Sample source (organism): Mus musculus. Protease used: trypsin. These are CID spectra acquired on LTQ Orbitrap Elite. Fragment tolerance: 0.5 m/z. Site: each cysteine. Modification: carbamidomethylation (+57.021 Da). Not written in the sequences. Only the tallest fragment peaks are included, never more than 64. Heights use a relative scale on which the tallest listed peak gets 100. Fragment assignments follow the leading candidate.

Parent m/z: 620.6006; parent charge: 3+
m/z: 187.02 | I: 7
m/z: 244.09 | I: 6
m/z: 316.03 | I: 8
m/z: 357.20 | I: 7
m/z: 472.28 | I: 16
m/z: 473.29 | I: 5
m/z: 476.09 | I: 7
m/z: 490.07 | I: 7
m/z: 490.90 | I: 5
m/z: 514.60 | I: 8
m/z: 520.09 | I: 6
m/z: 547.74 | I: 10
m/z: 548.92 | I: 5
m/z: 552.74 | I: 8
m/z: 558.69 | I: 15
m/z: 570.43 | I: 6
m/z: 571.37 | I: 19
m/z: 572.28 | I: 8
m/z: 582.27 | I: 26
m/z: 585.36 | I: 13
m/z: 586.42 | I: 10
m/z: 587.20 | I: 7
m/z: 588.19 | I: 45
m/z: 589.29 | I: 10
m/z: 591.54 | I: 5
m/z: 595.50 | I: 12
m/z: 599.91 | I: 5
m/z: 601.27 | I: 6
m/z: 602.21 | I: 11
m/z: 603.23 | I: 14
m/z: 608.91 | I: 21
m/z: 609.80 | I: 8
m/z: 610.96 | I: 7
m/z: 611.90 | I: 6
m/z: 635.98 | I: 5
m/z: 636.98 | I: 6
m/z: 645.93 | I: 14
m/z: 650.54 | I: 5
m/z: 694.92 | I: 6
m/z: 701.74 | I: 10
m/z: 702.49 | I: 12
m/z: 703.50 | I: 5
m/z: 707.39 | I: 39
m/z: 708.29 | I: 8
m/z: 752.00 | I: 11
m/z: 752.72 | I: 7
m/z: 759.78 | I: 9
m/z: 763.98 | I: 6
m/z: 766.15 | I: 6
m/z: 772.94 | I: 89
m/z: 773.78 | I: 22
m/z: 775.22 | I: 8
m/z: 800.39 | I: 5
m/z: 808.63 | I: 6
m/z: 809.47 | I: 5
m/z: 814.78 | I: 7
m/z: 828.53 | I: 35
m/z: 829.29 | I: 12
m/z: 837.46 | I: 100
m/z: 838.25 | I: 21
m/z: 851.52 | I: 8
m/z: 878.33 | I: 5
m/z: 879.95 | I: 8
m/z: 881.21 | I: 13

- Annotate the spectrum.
  187.02 b2, 244.09 y2, 316.03 b3, 357.20 y3, 472.28 y4, 473.29 y4 iso1, 514.60 y8^2, 547.74 b9^2, 558.69 y13^3, 585.36 y5, 588.19 prec-H3PO4^3, 645.93 b11-H3PO4^2, 694.92 b11^2, 707.39 y11^2, 759.78 b13-H3PO4^2, 772.94 y12^2, 828.53 y13-H2O^2, 837.46 y13^2, 881.21 y7

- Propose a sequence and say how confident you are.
  DAEMDRNFDT(ph)LDLPK
Match confidence: 0.99

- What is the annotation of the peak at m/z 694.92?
  The peak at m/z 694.92 is the ion b11^2, which here means the first 11 residues (DAEMDRNFDTL), charge 2+.

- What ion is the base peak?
  Ion y13^2 is the peak at m/z 837.46: the last 13 residues (EMDRNFDTLDLPK), charge 2+.

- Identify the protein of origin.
  Splicing regulator ARVCF (Arvcf, P98203), residues 634 to 648.